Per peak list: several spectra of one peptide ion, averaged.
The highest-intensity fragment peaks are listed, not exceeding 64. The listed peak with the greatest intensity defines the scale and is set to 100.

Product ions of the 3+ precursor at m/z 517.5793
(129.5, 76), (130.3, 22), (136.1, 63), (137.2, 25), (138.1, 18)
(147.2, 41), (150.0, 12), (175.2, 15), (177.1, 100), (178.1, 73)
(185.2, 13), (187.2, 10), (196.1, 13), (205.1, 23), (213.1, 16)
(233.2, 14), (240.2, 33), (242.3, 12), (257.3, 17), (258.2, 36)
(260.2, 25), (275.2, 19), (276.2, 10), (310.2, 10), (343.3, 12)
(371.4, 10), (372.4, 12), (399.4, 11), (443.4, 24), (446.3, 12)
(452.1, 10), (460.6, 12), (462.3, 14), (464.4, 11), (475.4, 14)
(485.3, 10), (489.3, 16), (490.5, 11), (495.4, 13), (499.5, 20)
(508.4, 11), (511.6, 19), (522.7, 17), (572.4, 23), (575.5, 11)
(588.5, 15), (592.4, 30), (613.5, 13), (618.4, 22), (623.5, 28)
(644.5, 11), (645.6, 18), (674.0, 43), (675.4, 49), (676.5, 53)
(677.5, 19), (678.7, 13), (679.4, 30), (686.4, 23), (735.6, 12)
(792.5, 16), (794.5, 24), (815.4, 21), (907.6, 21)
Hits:
* GFTGSGHLDSPGYQK, 0.99
Modified residues: none
Molecular formula: C68H99N19O23
Share of listed intensity explained: 33%
Bond coverage: 9 of 14
Residues whose order the peaks leave open: G1-F2, G4-H7, G12-Y13
Labelled peaks:
* 147.2 = y1
* 275.2 = y2
* 495.4 = y4
* 592.4 = y5
* 679.4 = y6
* 794.5 = y7
* 907.6 = y8
* 623.5 = y12++
* 674.0 = y13++
* 205.1 = b2
* 257.3 = y2-H2O
* 187.2 = b2-H2O
* 489.3 = b6-H2O
* 177.1 = a2
* 136.1 = immonium Y

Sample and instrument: Species: Zea mays. Acquired with HCD fragmentation. Expect fragment mass errors of up to 0.5 m/z.